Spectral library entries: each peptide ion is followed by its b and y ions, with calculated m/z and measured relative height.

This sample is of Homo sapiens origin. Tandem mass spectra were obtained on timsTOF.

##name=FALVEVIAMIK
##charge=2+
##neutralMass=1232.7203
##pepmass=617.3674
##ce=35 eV
| m/z (Th) | Abundance | Annotation |
| ----- | ----- | ----- |
| 332.197 | 74 | b3 |
| 391.237 | 88 | y3 |
| 462.274 | 100 | y4 |
| 575.359 | 74 | y5 |
| 674.427 | 50 | y6 |
| 803.470 | 40 | y7 |
| 902.538 | 74 | y8 |
| 1015.622 | 39 | y9 |
| 1086.659 | 38 | y10 |

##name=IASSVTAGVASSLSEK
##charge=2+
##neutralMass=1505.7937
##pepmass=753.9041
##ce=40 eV
| m/z (Th) | Abundance | Annotation |
| ----- | ----- | ----- |
| 276.155 | 65 | y2 |
| 359.193 | 83 | b4 |
| 363.187 | 43 | y3 |
| 476.271 | 44 | y4 |
| 559.309 | 73 | b6 |
| 563.304 | 80 | y5 |
| 630.346 | 37 | b7 |
| 650.336 | 55 | y6 |
| 687.367 | 32 | b8 |
| 721.373 | 55 | y7 |
| 786.436 | 28 | b9 |
| 820.441 | 48 | y8 |
| 877.463 | 100 | y9 |
| 948.500 | 53 | y10 |
| 1031.537 | 7 | b12 |
| 1049.547 | 64 | y11 |
| 1148.616 | 38 | y12 |
| 1235.648 | 18 | y13 |
| 1322.680 | 21 | y14 |

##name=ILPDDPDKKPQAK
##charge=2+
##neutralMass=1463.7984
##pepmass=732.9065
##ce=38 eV
| m/z (Th) | Abundance | Annotation |
| ----- | ----- | ----- |
| 443.261 | 57 | y4 |
| 571.356 | 66 | y5 |
| 699.451 | 73 | y6 |
| 911.531 | 67 | y8 |
| 1022.552 | 44 | b9 |
| 1026.558 | 51 | y9 |
| 1238.638 | 100 | y11 |
| 1351.722 | 63 | y12 |

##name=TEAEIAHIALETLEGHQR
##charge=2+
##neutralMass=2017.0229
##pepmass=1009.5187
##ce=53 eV
| m/z (Th) | Abundance | Annotation |
| ----- | ----- | ----- |
| 302.135 | 71 | b3 |
| 303.178 | 24 | y2 |
| 497.258 | 29 | y4 |
| 615.298 | 51 | b6 |
| 626.300 | 91 | y5 |
| 739.385 | 31 | y6 |
| 752.357 | 67 | b7 |
| 840.432 | 88 | y7 |
| 865.441 | 73 | b8 |
| 936.479 | 60 | b9 |
| 969.475 | 38 | y8 |
| 1049.563 | 100 | b10 |
| 1082.559 | 36 | y9 |
| 1153.596 | 30 | y10 |
| 1266.680 | 61 | y11 |

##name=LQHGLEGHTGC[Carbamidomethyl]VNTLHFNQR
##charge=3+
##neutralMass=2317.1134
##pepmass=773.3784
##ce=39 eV
| m/z (Th) | Abundance | Annotation |
| ----- | ----- | ----- |
| 351.178 | 90 | y5++ |
| 379.209 | 43 | b3 |
| 436.230 | 51 | b4 |
| 515.265 | 72 | y8++ |
| 549.314 | 34 | b5 |
| 564.289 | 50 | y4 |
| 564.799 | 37 | y9++ |
| 595.772 | 55 | b11++ |
| 645.306 | 6 | b12++ |
| 678.357 | 38 | b6 |
| 701.348 | 26 | y5 |
| 702.328 | 50 | b13++ |
| 723.849 | 38 | y12++ |
| 752.852 | 100 | b14++ |
| 792.378 | 54 | y13++ |
| 814.432 | 42 | y6 |
| 877.923 | 57 | b16++ |
| 885.410 | 28 | y15++ |
| 941.953 | 38 | y16++ |
| 970.463 | 50 | y17++ |
| 1029.522 | 54 | y8 |
| 1030.506 | 30 | b10 |
| 1038.993 | 69 | y18++ |
| 1128.591 | 34 | y9 |
| 1345.643 | 23 | y11 |

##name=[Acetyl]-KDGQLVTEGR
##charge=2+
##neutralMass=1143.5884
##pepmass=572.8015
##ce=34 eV
| m/z (Th) | Abundance | Annotation |
| ----- | ----- | ----- |
| 343.161 | 54 | b3 |
| 462.231 | 72 | y4 |
| 584.304 | 39 | b5 |
| 784.420 | 100 | b7 |
| 802.442 | 61 | y7 |
| 859.463 | 24 | y8 |
| 970.484 | 55 | b9 |

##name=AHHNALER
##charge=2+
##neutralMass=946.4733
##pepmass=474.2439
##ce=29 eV
| m/z (Th) | Abundance | Annotation |
| ----- | ----- | ----- |
| 209.103 | 100 | b2 |
| 417.246 | 29 | y3 |
| 488.283 | 87 | y4 |
| 531.242 | 23 | b5 |
| 602.326 | 75 | y5 |
| 644.326 | 29 | b6 |
| 739.385 | 43 | y6 |
| 876.443 | 32 | y7 |

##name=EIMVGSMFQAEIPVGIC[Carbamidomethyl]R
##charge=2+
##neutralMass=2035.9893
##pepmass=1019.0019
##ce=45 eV
| m/z (Th) | Abundance | Annotation |
| ----- | ----- | ----- |
| 335.150 | 48 | y2 |
| 374.174 | 63 | b3 |
| 473.243 | 43 | b4 |
| 701.376 | 100 | y6 |
| 748.337 | 18 | b7 |
| 814.460 | 63 | y7 |
| 895.405 | 38 | b8 |
| 943.503 | 20 | y8 |
| 1014.540 | 33 | y9 |
| 1023.464 | 40 | b9 |
| 1094.501 | 21 | b10 |
| 1142.599 | 51 | y10 |
| 1223.543 | 38 | b11 |
| 1289.667 | 19 | y11 |
| 1336.628 | 21 | b12 |

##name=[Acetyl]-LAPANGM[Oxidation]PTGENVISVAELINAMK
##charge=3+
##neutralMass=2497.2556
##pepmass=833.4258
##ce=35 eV
| m/z (Th) | Abundance | Annotation |
| ----- | ----- | ----- |
| 463.233 | 45 | y4 |
| 494.778 | 62 | y9++ |
| 576.317 | 76 | y5 |
| 713.329 | 67 | b7 |
| 818.444 | 100 | y7 |
| 889.481 | 90 | y8 |
| 988.550 | 68 | y9 |
| 1075.582 | 29 | y10 |
| 1188.666 | 24 | y11 |

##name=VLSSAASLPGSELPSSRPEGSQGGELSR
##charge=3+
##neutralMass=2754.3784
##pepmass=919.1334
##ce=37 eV
| m/z (Th) | Abundance | Annotation |
| ----- | ----- | ----- |
| 387.224 | 20 | b4 |
| 458.261 | 67 | b5 |
| 529.298 | 45 | b6 |
| 616.330 | 38 | b7 |
| 729.414 | 80 | b8 |
| 772.377 | 100 | y15++ |
| 936.956 | 58 | y18++ |
| 965.467 | 45 | y19++ |
| 1005.511 | 50 | b21++ |
| 1013.993 | 71 | y20++ |
| 1070.535 | 58 | y21++ |
| 1114.051 | 48 | y22++ |
| 1149.570 | 52 | y23++ |
| 1228.604 | 41 | y25++ |
| 1272.120 | 53 | y26++ |
| 1272.629 | 54 | y12 |

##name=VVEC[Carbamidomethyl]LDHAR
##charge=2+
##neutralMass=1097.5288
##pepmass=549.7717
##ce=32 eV
| m/z (Th) | Abundance | Annotation |
| ----- | ----- | ----- |
| 246.156 | 61 | y2 |
| 328.187 | 72 | b3 |
| 383.215 | 66 | y3 |
| 498.242 | 16 | y4 |
| 611.326 | 90 | y5 |
| 771.357 | 100 | y6 |
| 853.387 | 52 | b7 |
| 900.399 | 64 | y7 |
| 999.468 | 35 | y8 |

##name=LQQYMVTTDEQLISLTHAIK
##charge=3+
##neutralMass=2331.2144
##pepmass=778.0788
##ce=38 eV
| m/z (Th) | Abundance | Annotation |
| ----- | ----- | ----- |
| 242.150 | 57 | b2 |
| 331.234 | 60 | y3 |
| 370.208 | 45 | b3 |
| 468.293 | 81 | y4 |
| 533.272 | 51 | b4 |
| 664.312 | 9 | b5 |
| 682.425 | 59 | y6 |
| 769.457 | 50 | y7 |
| 785.428 | 50 | y14++ |
| 834.962 | 45 | y15++ |
| 882.541 | 100 | y8 |
| 900.482 | 45 | y16++ |
| 995.625 | 31 | y9 |
| 1468.801 | 15 | y13 |

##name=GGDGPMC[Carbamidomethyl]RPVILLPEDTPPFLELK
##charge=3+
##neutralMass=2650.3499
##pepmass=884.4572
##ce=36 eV
| m/z (Th) | Abundance | Annotation |
| ----- | ----- | ----- |
| 389.239 | 19 | y3 |
| 515.192 | 41 | b6 |
| 530.290 | 22 | y9++ |
| 570.768 | 57 | b11++ |
| 627.310 | 100 | b12++ |
| 643.337 | 62 | y11++ |
| 675.223 | 27 | b7 |
| 683.852 | 38 | b13++ |
| 746.445 | 23 | y6 |
| 756.421 | 21 | y13++ |
| 843.497 | 5 | y7 |
| 854.413 | 29 | b16++ |
| 904.937 | 50 | b17++ |
| 944.545 | 22 | y8 |
| 1027.445 | 30 | b10 |
| 1059.572 | 30 | y9 |
| 1140.529 | 16 | b11 |
| 1188.615 | 28 | y10 |
| 1253.613 | 28 | b12 |
| 1285.667 | 31 | y11 |
| 1366.697 | 6 | b13 |
| 1398.751 | 13 | y12 |

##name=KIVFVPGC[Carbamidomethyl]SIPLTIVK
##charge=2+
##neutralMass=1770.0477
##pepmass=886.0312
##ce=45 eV
| m/z (Th) | Abundance | Annotation |
| ----- | ----- | ----- |
| 246.181 | 81 | y2 |
| 341.255 | 49 | b3 |
| 460.313 | 25 | y4 |
| 488.323 | 20 | b4 |
| 587.392 | 100 | b5 |
| 670.450 | 31 | y6 |
| 870.566 | 11 | y8 |
| 1184.671 | 32 | y11 |
| 1283.739 | 21 | y12 |
| 1430.808 | 16 | y13 |